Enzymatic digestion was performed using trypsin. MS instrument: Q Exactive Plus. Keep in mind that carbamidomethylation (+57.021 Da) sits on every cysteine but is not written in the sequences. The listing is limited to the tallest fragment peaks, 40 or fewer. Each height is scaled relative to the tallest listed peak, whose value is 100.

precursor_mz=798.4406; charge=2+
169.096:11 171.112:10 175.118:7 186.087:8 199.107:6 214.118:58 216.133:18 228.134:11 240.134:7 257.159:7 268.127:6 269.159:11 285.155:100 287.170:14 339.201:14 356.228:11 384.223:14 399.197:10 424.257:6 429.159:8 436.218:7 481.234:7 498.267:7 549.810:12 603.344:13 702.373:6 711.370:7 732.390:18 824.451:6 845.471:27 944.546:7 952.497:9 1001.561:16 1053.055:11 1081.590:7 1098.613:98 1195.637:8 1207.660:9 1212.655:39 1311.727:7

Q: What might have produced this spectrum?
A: VNAVNPGVIETNLQK (confidence 99%)

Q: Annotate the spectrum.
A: 603.344 y5 | 732.390 y6 | 845.471 y7 | 944.546 y8 | 1001.561 y9 | 1098.613 y10 | 549.810 y10++ | 1212.655 y11 | 1311.727 y12 | 214.118 b2 | 285.155 b3 | 384.223 b4 | 498.267 b5 | 1081.590 y10-NH3 | 1195.637 y11-NH3 | 268.127 b3-NH3 | 257.159 a3 | 356.228 a4 | 171.112 internal-AV | 186.087 internal-NA | 228.134 internal-NL | 399.197 internal-NAVN

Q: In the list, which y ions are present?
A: y5, y6, y7, y8, y9, y10, y11 and y12.